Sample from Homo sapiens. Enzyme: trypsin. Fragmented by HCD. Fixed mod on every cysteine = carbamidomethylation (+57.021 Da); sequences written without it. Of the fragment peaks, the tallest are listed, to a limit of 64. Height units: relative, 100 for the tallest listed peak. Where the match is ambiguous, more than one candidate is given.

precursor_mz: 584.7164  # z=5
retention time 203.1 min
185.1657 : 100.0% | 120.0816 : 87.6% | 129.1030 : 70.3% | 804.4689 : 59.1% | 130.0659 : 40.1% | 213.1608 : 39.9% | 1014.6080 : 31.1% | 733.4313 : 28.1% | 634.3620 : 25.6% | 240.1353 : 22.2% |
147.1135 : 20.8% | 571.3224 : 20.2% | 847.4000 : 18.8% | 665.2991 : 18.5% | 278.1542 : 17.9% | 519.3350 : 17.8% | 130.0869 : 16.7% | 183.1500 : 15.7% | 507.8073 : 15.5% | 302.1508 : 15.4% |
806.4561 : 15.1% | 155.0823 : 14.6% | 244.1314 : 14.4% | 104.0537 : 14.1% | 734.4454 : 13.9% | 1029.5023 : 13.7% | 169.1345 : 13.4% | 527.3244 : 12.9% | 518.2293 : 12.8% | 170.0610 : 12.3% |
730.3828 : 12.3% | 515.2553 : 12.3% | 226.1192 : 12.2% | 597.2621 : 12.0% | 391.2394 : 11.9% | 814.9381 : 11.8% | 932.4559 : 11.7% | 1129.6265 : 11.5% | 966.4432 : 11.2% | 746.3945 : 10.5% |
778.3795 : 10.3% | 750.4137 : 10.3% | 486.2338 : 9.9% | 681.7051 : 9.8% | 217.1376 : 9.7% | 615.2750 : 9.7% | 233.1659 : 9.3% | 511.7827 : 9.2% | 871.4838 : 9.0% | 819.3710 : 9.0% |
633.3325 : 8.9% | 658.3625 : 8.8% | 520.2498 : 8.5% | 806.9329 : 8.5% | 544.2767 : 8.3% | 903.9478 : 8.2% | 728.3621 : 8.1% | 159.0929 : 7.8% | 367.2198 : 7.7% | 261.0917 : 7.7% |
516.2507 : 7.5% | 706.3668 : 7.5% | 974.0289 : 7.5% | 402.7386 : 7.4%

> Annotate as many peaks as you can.
* 147.1135 = y1 +K
* 278.1542 = y2 +M
* 391.2394 = y3 +I
* 519.3350 = y4 +K
* 634.3620 = y5 +D
* 733.4313 = y6 +V
* 367.2198 = y6++
* 804.4689 = y7 +A
* 402.7386 = y7++
* 1014.6080 = y9 +PL
* 507.8073 = y9++
* 1129.6265 = y10 +D
* 750.4137 = y13++ +NQK
* 814.9381 = y14++ +E
* 871.4838 = y15++ +L
* 681.7051 = y18+++ +PGF
* 213.1608 = b2 +VL
* 730.3828 = b6
* 129.1030 = y1-H2O
* 130.0869 = y1-NH3
* 185.1657 = a2
* 155.0823 = int PG
* 244.1314 = int KD
* 261.0917 = int ME
* 302.1508 = int FPG
* 486.2338 = int NQKD
* 518.2293 = int MEKE
* 544.2767 = int PGFLE
* 104.0537 = imm. M
* 120.0816 = imm. F

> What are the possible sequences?
#1 VLMEKEFPGFLENQKDPLAVDKIMK 99%

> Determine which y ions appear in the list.
y1, y2, y3, y4, y5, y6, y7, y9, y10, y13, y14, y15 and y18.

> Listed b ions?
b2 and b6.

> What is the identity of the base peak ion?
m/z 185.1657 is labelled a2, which refers to the first 2 residues (VL), charge 1+, minus CO.